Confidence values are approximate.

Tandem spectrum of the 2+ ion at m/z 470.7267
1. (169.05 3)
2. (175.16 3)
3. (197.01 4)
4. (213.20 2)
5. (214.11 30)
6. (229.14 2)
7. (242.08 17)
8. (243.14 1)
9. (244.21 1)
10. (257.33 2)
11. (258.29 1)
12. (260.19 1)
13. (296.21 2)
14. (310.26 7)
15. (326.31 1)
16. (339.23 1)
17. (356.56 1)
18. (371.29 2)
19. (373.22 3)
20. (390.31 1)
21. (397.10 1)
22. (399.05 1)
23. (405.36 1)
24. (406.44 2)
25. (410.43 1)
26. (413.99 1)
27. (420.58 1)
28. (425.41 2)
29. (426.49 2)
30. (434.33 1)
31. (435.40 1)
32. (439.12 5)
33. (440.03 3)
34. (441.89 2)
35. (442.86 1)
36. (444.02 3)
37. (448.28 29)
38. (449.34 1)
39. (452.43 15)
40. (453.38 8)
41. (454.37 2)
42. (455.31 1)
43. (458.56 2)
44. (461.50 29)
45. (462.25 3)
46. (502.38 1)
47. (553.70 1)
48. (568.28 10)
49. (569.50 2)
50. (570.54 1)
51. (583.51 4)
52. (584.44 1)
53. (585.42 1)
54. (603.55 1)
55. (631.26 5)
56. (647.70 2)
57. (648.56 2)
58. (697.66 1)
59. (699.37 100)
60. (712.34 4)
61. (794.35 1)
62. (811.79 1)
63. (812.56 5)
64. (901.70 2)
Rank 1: (cam)-ALMEEYK
Conf.: fair
Precursor neutral mass: 939.439 Da
Assignments: 214.11 (a2+); 242.08 (b2+); 310.26 (y2+); 373.22 (b3+); 439.12 (y3+); 461.50 (precursor-H2O++); 568.28 (y4+); 631.26 (b5+); 699.37 (y5+); 812.56 (y6+)

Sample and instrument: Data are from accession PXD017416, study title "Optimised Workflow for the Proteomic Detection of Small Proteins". Organism(s): Bacillus subtilis subsp. subtilis str. 168. Digestion protease: trypsin. The method of fragmentation was CID. Fragments were measured at unit resolution, so match them within 0.5 m/z.